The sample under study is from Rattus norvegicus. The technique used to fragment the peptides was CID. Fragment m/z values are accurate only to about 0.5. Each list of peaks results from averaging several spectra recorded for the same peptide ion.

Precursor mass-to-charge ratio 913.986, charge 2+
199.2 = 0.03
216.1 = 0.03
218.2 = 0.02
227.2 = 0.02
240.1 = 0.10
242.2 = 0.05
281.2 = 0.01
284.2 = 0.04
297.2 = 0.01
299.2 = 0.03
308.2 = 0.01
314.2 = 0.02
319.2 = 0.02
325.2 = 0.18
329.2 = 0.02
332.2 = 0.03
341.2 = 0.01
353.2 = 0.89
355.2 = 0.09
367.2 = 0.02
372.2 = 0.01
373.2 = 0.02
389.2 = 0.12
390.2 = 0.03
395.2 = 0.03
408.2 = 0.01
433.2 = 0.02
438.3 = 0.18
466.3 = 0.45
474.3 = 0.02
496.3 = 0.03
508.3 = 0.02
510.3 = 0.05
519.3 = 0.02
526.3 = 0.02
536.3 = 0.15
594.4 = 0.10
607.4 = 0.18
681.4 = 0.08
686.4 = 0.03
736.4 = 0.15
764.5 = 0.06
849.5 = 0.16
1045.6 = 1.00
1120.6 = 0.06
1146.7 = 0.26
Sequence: E(pyro)QLLQSTPVLEAFGNAK - almost certain, 99%
Mods: cyclisation to pyroglutamate on E1
Formula: C82H131N21O26
Organism: Rattus norvegicus
Residues whose order the peaks leave open: E1-Q2, P8-V9, A16-K17
Peak annotations: [(218.2, "y2"), (240.1, "b2"), (314.2, "y3-H2O"), (325.2, "a3"), (332.2, "y3"), (353.2, "b3"), (389.2, "y4"), (390.2, "y4 isotope"), (438.3, "a4"), (466.3, "b4"), (536.3, "y5"), (594.4, "b5"), (607.4, "y6"), (681.4, "b6"), (736.4, "y7"), (764.5, "b7-H2O"), (849.5, "y8"), (1045.6, "y10"), (1146.7, "y11")]